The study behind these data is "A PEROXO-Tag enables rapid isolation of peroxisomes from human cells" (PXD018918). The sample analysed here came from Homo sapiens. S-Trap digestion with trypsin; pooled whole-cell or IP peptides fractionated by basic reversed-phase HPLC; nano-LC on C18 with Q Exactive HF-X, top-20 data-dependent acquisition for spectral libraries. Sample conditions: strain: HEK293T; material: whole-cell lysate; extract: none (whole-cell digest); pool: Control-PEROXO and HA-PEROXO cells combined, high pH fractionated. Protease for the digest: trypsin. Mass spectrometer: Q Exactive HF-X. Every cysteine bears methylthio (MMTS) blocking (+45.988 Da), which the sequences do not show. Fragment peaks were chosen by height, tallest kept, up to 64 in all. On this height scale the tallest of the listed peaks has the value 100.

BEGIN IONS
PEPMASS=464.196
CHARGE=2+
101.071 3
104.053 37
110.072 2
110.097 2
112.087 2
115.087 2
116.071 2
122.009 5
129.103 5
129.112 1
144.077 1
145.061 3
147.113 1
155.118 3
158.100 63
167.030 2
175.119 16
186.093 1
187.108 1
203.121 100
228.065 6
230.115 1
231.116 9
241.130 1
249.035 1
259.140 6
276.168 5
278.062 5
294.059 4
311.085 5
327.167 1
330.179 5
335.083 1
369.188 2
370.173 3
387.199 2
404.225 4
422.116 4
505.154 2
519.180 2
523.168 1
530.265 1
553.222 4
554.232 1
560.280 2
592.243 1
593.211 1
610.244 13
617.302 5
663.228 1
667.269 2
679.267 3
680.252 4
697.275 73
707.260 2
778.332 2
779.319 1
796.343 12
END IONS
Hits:
1. MVSGCQTR | 99%
PTMs: only the fixed ones | Theoretical neutral mass: 926.3772 Da | Cleavages seen: 7 of 7 | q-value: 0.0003 | Protein match: Leucine-rich repeat-containing protein 47 (LRRC47, Q8N1G4) | Position in protein: 245-252
Assignments: immonium Q (101.071), immonium M (104.053), immonium R-NH3 (112.087), immonium R (129.112), int. SG (145.061), y1 (175.119), int. VS (187.108), a2 (203.121), int. QT (230.115), b2 (231.116), y2-NH3 (259.140), y2 (276.168), int. CQ (278.062), int. SGC (294.059), int. GCQ (335.083), y3-NH3 (387.199), y3 (404.225), int. SGCQ (422.116), y4 (553.222), y5-NH3 (593.211), y5 (610.244), y6-H2O (679.267), y6-NH3 (680.252), y6 (697.275), y7-H2O (778.332), y7-NH3 (779.319), y7 (796.343)